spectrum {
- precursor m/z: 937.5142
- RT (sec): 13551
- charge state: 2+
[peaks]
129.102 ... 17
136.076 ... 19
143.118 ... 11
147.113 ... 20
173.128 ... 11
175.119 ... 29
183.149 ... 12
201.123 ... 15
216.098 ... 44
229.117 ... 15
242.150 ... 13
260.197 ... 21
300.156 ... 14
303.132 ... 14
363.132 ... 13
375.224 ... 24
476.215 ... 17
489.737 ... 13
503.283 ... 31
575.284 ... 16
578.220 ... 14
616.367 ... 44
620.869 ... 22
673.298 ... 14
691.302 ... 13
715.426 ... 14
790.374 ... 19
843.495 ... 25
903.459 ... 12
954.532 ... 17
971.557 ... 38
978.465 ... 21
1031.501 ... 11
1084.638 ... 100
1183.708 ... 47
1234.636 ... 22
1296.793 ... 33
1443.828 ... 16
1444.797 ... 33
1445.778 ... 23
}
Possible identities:
* SQSQM[+15.9949]LVLQQVLQDLK (good)
PTMs: oxidation on M5; Precursor mass error: +8.5 ppm; Matched intensity: 71%; Neutral mass: 1873.014 Da; Order taken from the database: S1-Q2
Marked peaks: 147.113 y1, 260.197 y2, 375.224 y3, 503.283 y4, 616.367 y5, 715.426 y6, 843.495 y7, 971.557 y8, 1084.638 y9, 1183.708 y10, 1296.793 y11, 1443.828 y12, 216.098 b2, 303.132 b3, 578.220 b5, 691.302 b6, 790.374 b7, 903.459 b8, 129.102 y1-H2O, 954.532 y8-NH3, 673.298 b6-H2O, 201.123 DL-CO internal, 229.117 DL internal, 242.150 LQ internal, 363.132 SQM[+15.9949] internal, 476.215 SQM[+15.9949]L internal

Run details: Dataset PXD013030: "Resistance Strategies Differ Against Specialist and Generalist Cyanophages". Proteins were proteolysed with trypsin. Measured on Q Exactive (HCD).